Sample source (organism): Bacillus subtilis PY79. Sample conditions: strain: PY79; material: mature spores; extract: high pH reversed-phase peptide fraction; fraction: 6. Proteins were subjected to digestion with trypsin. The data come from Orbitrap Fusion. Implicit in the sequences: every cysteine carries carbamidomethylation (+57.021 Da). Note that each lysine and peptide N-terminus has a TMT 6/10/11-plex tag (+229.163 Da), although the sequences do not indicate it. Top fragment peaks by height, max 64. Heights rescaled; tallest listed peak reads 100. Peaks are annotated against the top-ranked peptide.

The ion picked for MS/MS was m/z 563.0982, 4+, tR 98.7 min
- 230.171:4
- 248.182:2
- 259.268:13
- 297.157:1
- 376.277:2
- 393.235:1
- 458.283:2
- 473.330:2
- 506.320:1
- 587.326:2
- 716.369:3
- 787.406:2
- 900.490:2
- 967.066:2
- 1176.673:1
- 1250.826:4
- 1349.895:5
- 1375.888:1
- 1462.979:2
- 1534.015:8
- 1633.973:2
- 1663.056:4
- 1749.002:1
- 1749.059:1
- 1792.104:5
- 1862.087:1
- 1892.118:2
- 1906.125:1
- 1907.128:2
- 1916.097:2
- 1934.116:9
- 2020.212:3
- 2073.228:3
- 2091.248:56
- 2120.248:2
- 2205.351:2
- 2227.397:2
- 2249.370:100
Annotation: -
Leading candidate: not identified
Observed mass: 2248.364 Da